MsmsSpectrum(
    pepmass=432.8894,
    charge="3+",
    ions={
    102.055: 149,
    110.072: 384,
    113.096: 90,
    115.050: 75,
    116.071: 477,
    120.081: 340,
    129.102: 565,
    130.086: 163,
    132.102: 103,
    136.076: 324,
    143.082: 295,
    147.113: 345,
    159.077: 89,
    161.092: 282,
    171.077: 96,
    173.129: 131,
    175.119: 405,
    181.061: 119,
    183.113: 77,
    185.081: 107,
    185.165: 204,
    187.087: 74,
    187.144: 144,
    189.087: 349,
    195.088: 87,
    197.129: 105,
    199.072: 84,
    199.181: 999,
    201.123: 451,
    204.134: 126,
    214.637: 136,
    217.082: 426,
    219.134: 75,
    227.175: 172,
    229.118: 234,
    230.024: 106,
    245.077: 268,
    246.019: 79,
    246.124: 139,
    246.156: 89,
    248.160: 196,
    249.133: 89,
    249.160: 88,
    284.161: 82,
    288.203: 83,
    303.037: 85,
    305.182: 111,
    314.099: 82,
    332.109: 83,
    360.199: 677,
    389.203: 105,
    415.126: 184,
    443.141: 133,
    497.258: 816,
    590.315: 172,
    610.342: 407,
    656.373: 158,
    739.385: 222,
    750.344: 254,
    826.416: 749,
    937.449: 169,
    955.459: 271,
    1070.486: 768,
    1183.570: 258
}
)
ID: ILN[+0.9840]ESELHGQR (0.99)
PTMs: deamidation on N3
Elemental formula: C54H89N17O20
Intensity explained: 55%
Cleavages seen: 9 of 10
Precursor neutral mass: 1295.646 Da
Stretches of unproven order: G9-Q10
Explained peaks: 175.12 = y1 | 360.20 = y3 | 497.26 = y4 | 249.13 = y4 2+ | 610.34 = y5 | 739.39 = y6 | 826.42 = y7 | 955.46 = y8 | 1070.49 = y9 | 1183.57 = y10 | 227.18 = b2 | 199.18 = a2 | 189.09 = internal ES-CO | 195.09 = internal HG | 199.07 = internal ES-H2O | 201.12 = internal LN[+0.9840]-CO | 217.08 = internal ES | 229.12 = internal LN[+0.9840] | 245.08 = internal N[+0.9840]E | 314.10 = internal N[+0.9840]ES-H2O | 332.11 = internal N[+0.9840]ES | 102.06 = immonium E | 110.07 = immonium H

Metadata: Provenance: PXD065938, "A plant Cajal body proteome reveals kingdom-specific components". Sample from Nicotiana benthamiana. Experimental condition: material: leaf; extract: streptavidin-enriched biotinylated proteins; treatment: biotin labelling; method: Q Exactive HF, top7; pooled peak list. The enzyme used for digestion was trypsin. Fragment peaks have been charge-reduced to 1+ wherever their charge could be determined.